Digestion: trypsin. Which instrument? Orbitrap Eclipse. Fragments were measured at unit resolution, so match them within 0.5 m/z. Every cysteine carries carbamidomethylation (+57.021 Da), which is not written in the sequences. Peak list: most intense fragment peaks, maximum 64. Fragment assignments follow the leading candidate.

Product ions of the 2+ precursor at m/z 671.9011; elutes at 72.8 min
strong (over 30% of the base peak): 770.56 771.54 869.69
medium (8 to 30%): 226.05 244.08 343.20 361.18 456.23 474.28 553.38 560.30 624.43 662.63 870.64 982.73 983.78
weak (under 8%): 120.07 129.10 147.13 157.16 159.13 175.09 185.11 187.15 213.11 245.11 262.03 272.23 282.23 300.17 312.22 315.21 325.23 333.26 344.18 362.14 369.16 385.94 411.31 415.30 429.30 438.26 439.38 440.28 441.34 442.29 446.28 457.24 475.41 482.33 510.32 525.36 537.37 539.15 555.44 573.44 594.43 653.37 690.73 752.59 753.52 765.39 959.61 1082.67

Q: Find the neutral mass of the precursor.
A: Computed: 1341.788 Da. Method: (m/z − 1.00728) × 2.

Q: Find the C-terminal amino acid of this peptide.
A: K = lysine.

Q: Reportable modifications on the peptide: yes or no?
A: Negative.

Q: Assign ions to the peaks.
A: 129.10 = y1-H2O, 157.16 = b2-H2O, 175.09 = b2, 244.08 = b3-H2O, 262.03 = b3, 333.26 = a4, 343.20 = b4-H2O, 361.18 = b4, 362.14 = b4 M+1, 442.29 = y4-NH3, 446.28 = a5, 456.23 = b5-H2O, 457.24 = b5-H2O M+1, 474.28 = b5, 475.41 = b5 M+1, 555.44 = b6-H2O, 560.30 = y5, 573.44 = b6, 662.63 = precursor-H2O++, 752.59 = y7-H2O, 765.39 = b8-H2O, 770.56 = y7, 771.54 = y7 M+1, 869.69 = y8, 870.64 = y8 M+1, 982.73 = y9, 983.78 = y9 M+1

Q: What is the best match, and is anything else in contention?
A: SSSVLVPLTQLAK
ID confidence: very high, 99%

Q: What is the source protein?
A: RING-type domain-containing protein (TGME49_231930, S8GK70), residues 517 to 529.